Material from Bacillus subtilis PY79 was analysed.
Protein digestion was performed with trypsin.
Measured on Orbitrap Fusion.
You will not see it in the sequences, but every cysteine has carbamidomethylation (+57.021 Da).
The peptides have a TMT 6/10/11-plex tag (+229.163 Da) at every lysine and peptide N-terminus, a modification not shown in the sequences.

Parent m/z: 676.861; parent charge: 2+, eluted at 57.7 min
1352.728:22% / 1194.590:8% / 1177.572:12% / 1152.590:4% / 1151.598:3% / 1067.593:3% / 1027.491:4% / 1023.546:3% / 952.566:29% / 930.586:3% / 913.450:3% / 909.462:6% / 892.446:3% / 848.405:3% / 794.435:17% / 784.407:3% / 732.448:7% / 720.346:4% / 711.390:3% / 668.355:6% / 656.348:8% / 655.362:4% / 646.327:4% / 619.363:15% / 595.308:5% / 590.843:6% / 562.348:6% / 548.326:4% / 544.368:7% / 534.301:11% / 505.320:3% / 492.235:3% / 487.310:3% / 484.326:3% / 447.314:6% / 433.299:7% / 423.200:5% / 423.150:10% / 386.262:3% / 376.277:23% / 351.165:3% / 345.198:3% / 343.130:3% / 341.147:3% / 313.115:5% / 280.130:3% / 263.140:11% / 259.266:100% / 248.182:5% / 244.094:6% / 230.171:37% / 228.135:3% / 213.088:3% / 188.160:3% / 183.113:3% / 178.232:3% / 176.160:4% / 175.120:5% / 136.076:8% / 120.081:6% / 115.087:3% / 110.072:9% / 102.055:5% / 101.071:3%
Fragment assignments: 376.277 = y(1) +K, 505.320 = y(2) +Q[+0.9840], 345.198 = b(1) +D, 492.235 = b(2) +M[+15.9949], 720.346 = b(4) +LD, 848.405 = b(6) +AG, 487.310 = y(2)-H2O, 656.348 = b(4)-CH4SO, 784.407 = b(6)-CH4SO, 913.450 = b(7)-CH4SO, 668.355 = prec-NH3++, 230.171 = intact tag
Proposed sequence: DM[+15.9949]LDAGQ[+0.9840]K
Confidence in the match: 85%
Elemental formula: C51[13C]8H99N11[15N]2O20S
Calculated monoisotopic mass: 1351.7059 Da
Share of listed intensity explained: 19%
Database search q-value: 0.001
Source protein: Serine/threonine-protein kinase YabT (yabT, P37562)
Taxon: Bacillus subtilis
Measured neutral mass: 1351.707 Da
Order not fixed by the main ion series: L3-D4, A5-G6